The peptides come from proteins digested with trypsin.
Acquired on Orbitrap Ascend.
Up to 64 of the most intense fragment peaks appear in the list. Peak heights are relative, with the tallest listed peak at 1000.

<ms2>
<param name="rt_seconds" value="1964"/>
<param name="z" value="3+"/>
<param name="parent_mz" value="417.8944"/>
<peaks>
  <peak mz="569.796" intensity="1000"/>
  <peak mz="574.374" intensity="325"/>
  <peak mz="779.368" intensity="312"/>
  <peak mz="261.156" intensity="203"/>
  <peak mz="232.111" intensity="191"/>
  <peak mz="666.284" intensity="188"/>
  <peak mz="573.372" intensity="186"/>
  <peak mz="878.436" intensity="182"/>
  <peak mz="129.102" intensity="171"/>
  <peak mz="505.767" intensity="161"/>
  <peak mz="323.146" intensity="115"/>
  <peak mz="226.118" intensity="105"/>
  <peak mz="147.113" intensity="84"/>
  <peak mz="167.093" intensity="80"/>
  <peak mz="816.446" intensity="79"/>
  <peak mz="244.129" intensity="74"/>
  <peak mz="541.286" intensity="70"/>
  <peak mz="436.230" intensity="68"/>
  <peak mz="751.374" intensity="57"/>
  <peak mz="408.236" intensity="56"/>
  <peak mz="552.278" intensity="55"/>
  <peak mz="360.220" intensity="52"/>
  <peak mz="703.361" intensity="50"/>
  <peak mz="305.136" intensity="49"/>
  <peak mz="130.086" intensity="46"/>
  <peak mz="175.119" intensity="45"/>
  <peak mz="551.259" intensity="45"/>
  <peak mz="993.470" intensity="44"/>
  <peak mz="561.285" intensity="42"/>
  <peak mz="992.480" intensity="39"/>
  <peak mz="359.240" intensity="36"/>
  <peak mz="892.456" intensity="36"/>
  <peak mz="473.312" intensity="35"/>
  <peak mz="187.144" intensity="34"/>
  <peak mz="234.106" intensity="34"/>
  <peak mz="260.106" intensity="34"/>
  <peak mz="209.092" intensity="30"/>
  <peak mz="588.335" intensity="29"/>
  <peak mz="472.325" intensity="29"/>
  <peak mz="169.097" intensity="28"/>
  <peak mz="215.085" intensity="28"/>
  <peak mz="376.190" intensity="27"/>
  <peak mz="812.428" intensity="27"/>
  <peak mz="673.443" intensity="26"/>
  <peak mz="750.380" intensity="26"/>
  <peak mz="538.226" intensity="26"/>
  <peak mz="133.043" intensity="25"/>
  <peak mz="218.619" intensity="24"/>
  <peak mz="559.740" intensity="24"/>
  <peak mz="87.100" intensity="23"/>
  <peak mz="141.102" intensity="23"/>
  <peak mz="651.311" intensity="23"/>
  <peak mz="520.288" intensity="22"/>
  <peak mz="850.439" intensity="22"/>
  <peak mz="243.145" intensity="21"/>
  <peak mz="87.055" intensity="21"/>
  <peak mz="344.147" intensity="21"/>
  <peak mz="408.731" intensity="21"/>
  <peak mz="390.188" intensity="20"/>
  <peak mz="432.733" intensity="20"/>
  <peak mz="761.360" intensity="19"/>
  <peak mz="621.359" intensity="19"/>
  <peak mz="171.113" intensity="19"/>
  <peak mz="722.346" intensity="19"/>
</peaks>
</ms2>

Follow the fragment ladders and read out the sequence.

Precursor at m/z 417.8944 and 3+, hence neutral mass 1250.661 Da.

y ions in order from the C-terminus, measured from water plus a proton (19.018):
y1 147.113: +128.095 = K
y2 261.156: +114.043 = N
y3 360.220: +99.064 = V
y4 473.312: +113.092 = L/I
y5 588.335: +115.023 = D
y6 703.361: +115.026 = D
y7 816.446: +113.085 = L/I
What remains between the final y ion and the whole peptide (MH+)? 435.22 = a stretch of undetermined residues

b series, reading in from the N-terminus, initial value a proton (1.007):
b2 171.113: +170.106 = a gap that may be A + V, or G + L/I (this step gives no order)
b4 436.230: +265.117 = a gap that may be H + Q (this step gives no order)
b(n) 779.368: +343.138 = a stretch of undetermined residues
b(n) 892.456: +113.088 = L/I
Last b ion to whole peptide (MH+, less water): 341.20 = a stretch of undetermined residues

Combined: [170.106][265.117]LDDLVNK. These steps give only the mass of each gap. Read L as L or I.

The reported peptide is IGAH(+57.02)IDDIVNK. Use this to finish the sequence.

IG accounts for the 170.106 gap (calc. 170.106).
AH(+57.02) accounts for the 265.117 gap (calc. 265.117).
Total: 1250.662 Da calculated, 1250.661 Da from the precursor.

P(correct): 0.90
Peak assignments: 147.113 is y1, 261.156 is y2, 360.220 is y3, 473.312 is y4, 588.335 is y5, 703.361 is y6, 816.446 is y7, 408.731 is y7^2, 505.767 is y8^2, 541.286 is y9^2, 569.796 is y10^2, 171.113 is b2, 436.230 is b4, 218.619 is b4^2, 779.368 is b7, 390.188 is b7^2, 892.456 is b8, 129.102 is y1-18, 130.086 is y1-17, 243.145 is y2-18, 244.129 is y2-17, 561.285 is y10-17^2, 761.360 is b7-18, 408.236 is a4, 751.374 is a7, 323.146 is internal GAH(+57.02), 344.147 is internal IDD, 538.226 is internal H(+57.02)IDD, 87.055 is Imm-N